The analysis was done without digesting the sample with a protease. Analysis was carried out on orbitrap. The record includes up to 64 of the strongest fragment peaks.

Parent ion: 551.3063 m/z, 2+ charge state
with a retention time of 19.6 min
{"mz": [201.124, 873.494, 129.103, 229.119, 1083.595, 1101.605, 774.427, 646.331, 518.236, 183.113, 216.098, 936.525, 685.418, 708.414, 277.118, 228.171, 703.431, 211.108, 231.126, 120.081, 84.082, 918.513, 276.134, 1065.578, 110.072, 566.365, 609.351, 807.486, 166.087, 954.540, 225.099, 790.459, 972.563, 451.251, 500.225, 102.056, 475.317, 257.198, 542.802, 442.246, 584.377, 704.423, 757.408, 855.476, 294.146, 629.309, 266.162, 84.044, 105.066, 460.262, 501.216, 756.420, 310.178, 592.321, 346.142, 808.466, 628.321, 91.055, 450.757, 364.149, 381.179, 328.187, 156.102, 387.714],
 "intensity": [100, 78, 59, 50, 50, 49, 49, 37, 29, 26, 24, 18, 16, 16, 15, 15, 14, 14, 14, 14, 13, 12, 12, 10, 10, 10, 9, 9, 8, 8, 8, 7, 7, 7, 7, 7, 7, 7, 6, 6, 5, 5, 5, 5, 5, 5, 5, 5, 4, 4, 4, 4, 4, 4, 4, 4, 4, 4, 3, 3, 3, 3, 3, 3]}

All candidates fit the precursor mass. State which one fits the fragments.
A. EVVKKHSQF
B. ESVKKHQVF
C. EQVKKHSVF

Pick A, EVVKKHSQF. The matched b and y ions number 14 for A, 3 for B and 3 for C.

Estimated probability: 99%
Marked peaks: y1 (166.087), y2 (294.146), y3 (381.179), y4 (518.236), y5 (646.331), y6 (774.427), y6++ (387.714), y7 (873.494), y8 (972.563), b2 (229.119), b3 (328.187), b5 (584.377), b7 (808.466), b8 (936.525), y2-H2O (276.134), y2-NH3 (277.118), y3-NH3 (364.149), y4-H2O (500.225), y5-H2O (628.321), y5-NH3 (629.309), y6-H2O (756.420), b2-H2O (211.108), b3-H2O (310.178), b5-H2O (566.365), b6-H2O (703.431), b7-H2O (790.459), b8-H2O (918.513), a1 (102.056), a2 (201.124), p (1101.605), internal SQ (216.098), internal HS (225.099), internal VK (228.171), internal KK (257.198), internal KH (266.162), immonium E-H2O (84.044), immonium K-NH3 (84.082), immonium H (110.072), immonium F (120.081)